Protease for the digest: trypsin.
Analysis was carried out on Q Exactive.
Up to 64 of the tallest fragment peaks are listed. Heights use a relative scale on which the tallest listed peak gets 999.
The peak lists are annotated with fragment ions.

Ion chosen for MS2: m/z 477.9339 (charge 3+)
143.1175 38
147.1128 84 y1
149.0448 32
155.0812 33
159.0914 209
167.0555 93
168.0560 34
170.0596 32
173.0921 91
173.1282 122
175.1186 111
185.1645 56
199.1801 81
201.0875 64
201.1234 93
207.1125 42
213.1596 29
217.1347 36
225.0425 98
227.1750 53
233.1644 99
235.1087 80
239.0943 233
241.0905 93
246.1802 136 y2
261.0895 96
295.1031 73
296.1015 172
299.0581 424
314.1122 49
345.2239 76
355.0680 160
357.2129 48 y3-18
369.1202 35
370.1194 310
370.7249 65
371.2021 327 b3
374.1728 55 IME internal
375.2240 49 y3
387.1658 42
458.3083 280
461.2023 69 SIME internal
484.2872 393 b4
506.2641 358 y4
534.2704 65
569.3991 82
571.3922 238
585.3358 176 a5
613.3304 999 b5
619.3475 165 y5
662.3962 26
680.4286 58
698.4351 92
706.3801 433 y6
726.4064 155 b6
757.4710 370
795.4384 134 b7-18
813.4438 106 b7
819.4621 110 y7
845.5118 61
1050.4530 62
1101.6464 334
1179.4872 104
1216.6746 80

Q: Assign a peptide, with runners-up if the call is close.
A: RVDLELSIMEVK
Certainty: 99%

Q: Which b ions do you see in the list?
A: b3, b4, b5, b6 and b7.

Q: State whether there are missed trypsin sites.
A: Missed sites: 1, after R1.

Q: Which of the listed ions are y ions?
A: y1, y2, y3, y4, y5, y6 and y7.